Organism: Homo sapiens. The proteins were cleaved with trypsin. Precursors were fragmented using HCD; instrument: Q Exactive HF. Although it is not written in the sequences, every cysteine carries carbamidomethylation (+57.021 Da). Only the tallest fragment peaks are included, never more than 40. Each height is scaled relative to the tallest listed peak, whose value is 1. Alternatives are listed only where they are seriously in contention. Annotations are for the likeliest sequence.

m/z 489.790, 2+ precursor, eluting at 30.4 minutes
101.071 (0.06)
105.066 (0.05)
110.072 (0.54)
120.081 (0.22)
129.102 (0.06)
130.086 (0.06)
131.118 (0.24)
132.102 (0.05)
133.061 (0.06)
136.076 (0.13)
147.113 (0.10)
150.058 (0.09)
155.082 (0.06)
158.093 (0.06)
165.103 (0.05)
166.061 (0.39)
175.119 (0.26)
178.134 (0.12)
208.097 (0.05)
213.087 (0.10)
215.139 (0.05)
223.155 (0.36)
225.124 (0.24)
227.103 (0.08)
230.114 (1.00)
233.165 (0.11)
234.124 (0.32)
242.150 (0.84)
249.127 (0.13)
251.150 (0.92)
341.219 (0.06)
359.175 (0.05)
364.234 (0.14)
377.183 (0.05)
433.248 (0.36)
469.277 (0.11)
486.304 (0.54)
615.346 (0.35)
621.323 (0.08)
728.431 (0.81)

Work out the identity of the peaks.
175.119: y1; 486.304: y4; 615.346: y5; 728.431: y6; 433.248: y7^2+; 251.150: b2; 364.234: b3; 158.093: y1-NH3; 469.277: y4-NH3; 223.155: a2; 215.139: int(TL); 227.103: int(EP); 110.072: immonium H

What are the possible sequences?
LHLEPTLR
Est. probability: 99%

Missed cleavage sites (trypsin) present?
No missed sites.

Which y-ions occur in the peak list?
y1, y4, y5, y6 and y7.